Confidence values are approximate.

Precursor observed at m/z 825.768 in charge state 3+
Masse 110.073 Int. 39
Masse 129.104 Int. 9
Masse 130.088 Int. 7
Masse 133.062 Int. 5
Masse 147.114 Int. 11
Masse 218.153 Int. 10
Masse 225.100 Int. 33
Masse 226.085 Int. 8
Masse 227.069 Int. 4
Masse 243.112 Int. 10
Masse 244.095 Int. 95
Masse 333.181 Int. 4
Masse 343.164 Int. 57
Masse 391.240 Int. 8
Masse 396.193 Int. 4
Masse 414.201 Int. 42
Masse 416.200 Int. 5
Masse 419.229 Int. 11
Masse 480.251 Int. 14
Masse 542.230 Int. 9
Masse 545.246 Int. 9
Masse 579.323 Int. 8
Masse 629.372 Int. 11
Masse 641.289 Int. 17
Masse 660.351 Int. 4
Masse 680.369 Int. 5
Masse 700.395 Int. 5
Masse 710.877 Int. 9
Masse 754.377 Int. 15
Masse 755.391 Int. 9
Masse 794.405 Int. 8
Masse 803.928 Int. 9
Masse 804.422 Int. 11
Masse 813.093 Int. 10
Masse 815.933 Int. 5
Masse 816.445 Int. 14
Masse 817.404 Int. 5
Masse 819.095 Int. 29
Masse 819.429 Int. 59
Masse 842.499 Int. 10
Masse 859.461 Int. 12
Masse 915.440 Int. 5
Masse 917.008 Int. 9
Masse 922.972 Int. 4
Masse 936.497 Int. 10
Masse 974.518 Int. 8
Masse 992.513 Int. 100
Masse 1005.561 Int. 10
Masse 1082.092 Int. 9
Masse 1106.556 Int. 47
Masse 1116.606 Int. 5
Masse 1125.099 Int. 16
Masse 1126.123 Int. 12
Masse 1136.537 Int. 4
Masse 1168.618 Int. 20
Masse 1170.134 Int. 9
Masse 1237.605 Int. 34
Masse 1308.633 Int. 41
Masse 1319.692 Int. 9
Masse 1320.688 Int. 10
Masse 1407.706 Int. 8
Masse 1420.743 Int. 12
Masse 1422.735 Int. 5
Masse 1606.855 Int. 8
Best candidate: RLIGDAAKN(+0.98)QVAMNPTNTVFDAK
P(correct): 65%
Close rivals: RLIGDAAKNQ(+0.98)VAMNPTNTVFDAK 20%; RLIGDAAKNQVAMNPTNTVFDAK selected as M+1 15%
Taxon: Homo sapiens
Measured neutral mass: 2474.282 Da
What each peak is (first sequence): y1-H2O 129.104, y1-NH3 130.088, y1 147.114, y2 218.153, int(GDA) 244.095, y3 333.181, int(N(+0.98)QV) 343.164, int(N(+0.98)QVA) 414.201, int(VAMN) 416.200, y4 480.251, y5 579.323, y6 680.369, y7 794.405, y9 992.513, y10 1106.556, y11 1237.605, y12 1308.633, y13 1407.706

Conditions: Species: Homo sapiens. Dissociation method: HCD.